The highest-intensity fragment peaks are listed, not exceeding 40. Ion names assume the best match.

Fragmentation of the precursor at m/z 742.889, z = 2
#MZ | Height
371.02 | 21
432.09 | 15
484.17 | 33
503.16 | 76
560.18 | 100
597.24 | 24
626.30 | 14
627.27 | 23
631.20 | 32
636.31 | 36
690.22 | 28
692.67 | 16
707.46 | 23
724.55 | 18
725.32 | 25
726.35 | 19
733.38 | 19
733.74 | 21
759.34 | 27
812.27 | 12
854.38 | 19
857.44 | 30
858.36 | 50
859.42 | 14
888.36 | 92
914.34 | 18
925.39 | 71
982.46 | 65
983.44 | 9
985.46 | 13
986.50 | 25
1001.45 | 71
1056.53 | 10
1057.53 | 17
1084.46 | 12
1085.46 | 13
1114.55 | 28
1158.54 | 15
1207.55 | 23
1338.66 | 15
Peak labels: 503.16 y4, 560.18 y5 +G, 631.20 y6 +A, 759.34 y7 +Q, 888.36 y8 +E, 1001.45 y9 +I, 1114.55 y10 +L, 371.02 b4, 484.17 b5 +L, 597.24 b6 +I, 726.35 b7 +E, 854.38 b8 +Q, 925.39 b9 +A, 982.46 b10 +G, 1207.55 b12 +PQ, 1338.66 b13 +M, 733.74 parent-H2O²⁺
Top hit: IDAALIEQAGPQMK, high
Modified residues: none
Molecular formula: C64H109N17O21S
Share of listed intensity explained: 62%
Backbone bonds with an ion: 9 of 13
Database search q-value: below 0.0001
Residues the ladder does not order: I1-A4, P11-Q12

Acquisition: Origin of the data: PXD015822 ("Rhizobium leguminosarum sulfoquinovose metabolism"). The specimen is from Rhizobium cf. leguminosarum. Digested with trypsin. Tandem mass spectra were obtained on LTQ Orbitrap Elite by means of CID fragmentation. The fragment scans are low resolution (about ±0.5 m/z).